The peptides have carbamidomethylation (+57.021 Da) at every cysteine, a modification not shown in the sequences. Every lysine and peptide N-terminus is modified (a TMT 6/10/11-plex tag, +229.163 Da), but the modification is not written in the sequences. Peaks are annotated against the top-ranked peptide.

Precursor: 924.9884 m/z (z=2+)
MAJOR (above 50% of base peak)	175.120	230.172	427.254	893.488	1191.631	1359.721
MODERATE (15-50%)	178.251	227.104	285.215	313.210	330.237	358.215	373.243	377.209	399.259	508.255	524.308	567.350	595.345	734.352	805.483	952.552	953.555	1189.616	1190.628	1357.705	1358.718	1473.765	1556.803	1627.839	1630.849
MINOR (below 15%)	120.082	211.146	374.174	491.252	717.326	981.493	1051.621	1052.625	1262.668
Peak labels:
mz,ion
175.12,y1 +R
508.26,y4 +FAD
734.35,y6 +PE
1190.63,y10
1358.72,y12 +PA
377.21,b1 +M(ox)
491.25,b2 +N
717.33,y6-NH3
427.25,b2-CH4SO
524.31,b3-CH4SO
595.35,b4-CH4SO
805.48,b6-CH4SO
952.55,b7-CH4SO
1051.62,b8-CH4SO
358.22,internal PLF
374.17,internal PEF
120.08,immonium F
230.17,intact tag
1052.63,b8-CH4SO iso1
Best hit: M(ox)NPAPLFVPEFADR, probability 0.90
Elemental formula: C82[13C]4H130N19[15N]O23S
Matched intensity: 46%
Cleavages seen: 6 of 13
From protein: 3-hydroxyacyl-CoA dehydrogenase NAD-binding (Dhaf_4532, B8FWN5)
Protein positions: 70-83
Taxon: Desulfitobacterium hafniense
Measured neutral mass: 1847.962 Da
Residues the ladder does not order: P3-A4, P5-V8, P9-E10, F11-D13

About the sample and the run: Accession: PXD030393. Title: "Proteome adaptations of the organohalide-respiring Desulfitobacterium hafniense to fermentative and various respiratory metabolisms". The origin of the sample is Desulfitobacterium hafniense DCB-2. Digested with trypsin. Fragment spectra were generated by HCD and measured on Orbitrap Fusion Lumos.